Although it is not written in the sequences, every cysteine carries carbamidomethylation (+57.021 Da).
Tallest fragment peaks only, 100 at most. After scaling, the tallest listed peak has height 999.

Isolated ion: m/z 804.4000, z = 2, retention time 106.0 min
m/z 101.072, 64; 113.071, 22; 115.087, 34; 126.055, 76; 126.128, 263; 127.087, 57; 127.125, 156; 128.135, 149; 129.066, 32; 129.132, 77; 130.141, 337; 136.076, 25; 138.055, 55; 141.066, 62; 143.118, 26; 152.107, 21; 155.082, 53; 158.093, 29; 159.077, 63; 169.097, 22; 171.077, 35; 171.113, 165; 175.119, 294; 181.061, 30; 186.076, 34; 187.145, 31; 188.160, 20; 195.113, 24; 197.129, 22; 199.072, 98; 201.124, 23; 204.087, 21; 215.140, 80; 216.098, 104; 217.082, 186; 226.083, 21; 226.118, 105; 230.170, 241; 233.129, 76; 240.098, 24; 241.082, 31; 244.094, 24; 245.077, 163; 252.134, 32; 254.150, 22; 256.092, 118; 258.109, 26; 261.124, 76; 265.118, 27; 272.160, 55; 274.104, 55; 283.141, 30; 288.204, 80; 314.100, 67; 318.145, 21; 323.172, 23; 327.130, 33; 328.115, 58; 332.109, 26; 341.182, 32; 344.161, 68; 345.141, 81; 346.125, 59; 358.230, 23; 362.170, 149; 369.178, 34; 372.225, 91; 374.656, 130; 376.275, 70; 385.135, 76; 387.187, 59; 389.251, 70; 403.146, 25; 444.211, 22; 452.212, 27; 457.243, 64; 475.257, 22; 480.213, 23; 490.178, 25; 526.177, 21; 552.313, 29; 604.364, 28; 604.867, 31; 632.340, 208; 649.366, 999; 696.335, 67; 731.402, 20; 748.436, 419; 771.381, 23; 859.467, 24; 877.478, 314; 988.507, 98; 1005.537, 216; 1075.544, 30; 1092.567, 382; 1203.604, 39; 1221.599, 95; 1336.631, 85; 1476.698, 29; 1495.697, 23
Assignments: 175.119 y1; 288.204 y2; 389.251 y3; 552.313 y4; 649.366 y5; 748.436 y6; 877.478 y7; 1005.537 y8; 1092.567 y9; 1336.631 y11; 171.113 b2; 272.160 b3; 387.187 b4; 158.093 y1-NH3; 372.225 y3-NH3; 632.340 y5-NH3; 731.402 y6-NH3; 859.467 y7-H2O; 988.507 y8-NH3; 1075.544 y9-NH3; 1203.604 y10-H2O; 1476.698 y13-H2O; 254.150 b3-H2O; 369.178 b4-H2O; 143.118 a2; 141.066 int. GT-H2O; 159.077 int. GT; 187.145 int. TI-CO; 197.129 int. VP; 199.072 int. TD-H2O; 215.140 int. TI; 216.098 int. SQ; 217.082 int. TD; 233.129 int. PY-CO; 240.098 int. QE-H2O; 245.077 int. DE; 256.092 int. GTD-H2O; 258.109 int. QE; 261.124 int. PY; 265.118 int. YT; 274.104 int. GTD; 314.100 int. DES-H2O; 327.130 int. ESQ-H2O; 328.115 int. TDE-H2O; 332.109 int. DES; 344.161 int. PYT-H2O; 345.141 int. ESQ; 346.125 int. TDE; 362.170 int. PYT; 403.146 int. GTDE; 444.211 int. SQEV; 475.257 int. PYTI; 101.072 Imm-Q; 136.076 Imm-Y
Putative peptide: IGTDESQEVPYTIR
Est. probability: 99%
Mods: none
Theoretical neutral mass: 1606.7839 Da
Error: +1.0 ppm
Intensity explained: 67%
Backbone bonds with an ion: 12 of 13
From protein: Mucin-5AC (MUC5AC, P98088)
Residues: 983-996
Protein's organism: Homo sapiens
Measured neutral mass: 1606.785 Da

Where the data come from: The sample analysed here came from Homo sapiens. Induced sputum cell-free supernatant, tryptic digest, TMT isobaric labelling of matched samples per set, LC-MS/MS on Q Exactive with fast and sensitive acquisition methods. Recorded for this sample: material: induced sputum supernatant. Fragmented by HCD.